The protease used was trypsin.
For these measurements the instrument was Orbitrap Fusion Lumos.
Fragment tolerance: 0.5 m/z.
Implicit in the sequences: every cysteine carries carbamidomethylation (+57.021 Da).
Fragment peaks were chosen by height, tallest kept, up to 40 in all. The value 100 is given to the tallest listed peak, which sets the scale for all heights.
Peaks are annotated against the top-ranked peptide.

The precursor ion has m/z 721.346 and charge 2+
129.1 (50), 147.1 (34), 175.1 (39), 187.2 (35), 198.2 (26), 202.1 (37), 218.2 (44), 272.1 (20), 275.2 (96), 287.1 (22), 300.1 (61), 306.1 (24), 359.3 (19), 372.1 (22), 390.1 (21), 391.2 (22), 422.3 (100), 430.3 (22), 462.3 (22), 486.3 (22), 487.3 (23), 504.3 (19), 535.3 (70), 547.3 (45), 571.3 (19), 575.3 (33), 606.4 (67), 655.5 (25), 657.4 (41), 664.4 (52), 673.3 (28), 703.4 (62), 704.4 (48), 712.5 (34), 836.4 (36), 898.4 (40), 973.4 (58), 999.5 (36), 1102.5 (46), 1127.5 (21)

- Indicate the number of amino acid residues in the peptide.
  The peptide has 12 residues.

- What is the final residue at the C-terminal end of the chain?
  Arginine [R].

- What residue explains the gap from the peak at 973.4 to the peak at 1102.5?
  Gap: 129.1 | Match: glutamate (E) | Residue mass: 129.0

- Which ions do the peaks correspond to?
  - y1 +R, 175.1
- y4 +LAA, 430.3
- y6 +NE, 673.3
- y7 +Y, 836.4
- y8 +H, 973.4
- y8 2+, 487.3
- y9 +E, 1102.5
- y11 2+ +PQ, 664.4
- b5, 606.4
- y11-H2O 2+, 655.5
- precursor-H2O 2+, 712.5

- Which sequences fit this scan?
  {"NPQEHYNELAAR": "99%"}

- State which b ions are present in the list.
  b5.

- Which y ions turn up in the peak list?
  y1, y4, y6, y7, y8, y9 and y11.

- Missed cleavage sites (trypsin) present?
  It has none.